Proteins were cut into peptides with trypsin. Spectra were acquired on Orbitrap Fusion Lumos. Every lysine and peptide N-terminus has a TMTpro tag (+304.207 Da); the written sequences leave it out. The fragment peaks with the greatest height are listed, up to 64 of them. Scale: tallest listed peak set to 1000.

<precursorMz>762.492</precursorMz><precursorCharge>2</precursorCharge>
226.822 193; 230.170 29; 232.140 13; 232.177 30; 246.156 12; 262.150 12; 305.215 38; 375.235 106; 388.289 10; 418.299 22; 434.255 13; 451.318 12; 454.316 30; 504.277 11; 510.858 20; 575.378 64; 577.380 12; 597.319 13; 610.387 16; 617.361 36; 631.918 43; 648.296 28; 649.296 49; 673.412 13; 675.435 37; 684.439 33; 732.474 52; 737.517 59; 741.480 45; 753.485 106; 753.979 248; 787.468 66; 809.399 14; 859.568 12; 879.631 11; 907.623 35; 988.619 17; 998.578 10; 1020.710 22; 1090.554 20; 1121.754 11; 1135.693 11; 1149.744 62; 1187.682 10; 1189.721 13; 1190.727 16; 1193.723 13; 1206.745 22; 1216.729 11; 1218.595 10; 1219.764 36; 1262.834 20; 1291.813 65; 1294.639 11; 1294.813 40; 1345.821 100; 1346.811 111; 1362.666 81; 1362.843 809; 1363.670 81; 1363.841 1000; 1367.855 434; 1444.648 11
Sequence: KGIIELSR [0.99]
Modifications: only the fixed ones
Elemental formula: C56[13C]14H124N14[15N]4O18
Calculated mass: 1522.9692 Da
Share of listed intensity explained: 22%
Assignments: y2 (262.15) | tag ion (305.22) | y3 (375.24) | y4 (504.28) | b4²⁺ (510.86) | b5²⁺ (575.38) | y5 (617.36) | b6²⁺ (631.92) | b7²⁺ (675.44) | b1 (737.52) | parent-H2O²⁺ (753.49) | parent-NH3²⁺ (753.98) | y7 (787.47) | a3 (879.63) | b3 (907.62) | b4 (1020.71) | a5 (1121.75) | b5 (1149.74) | b6 (1262.83)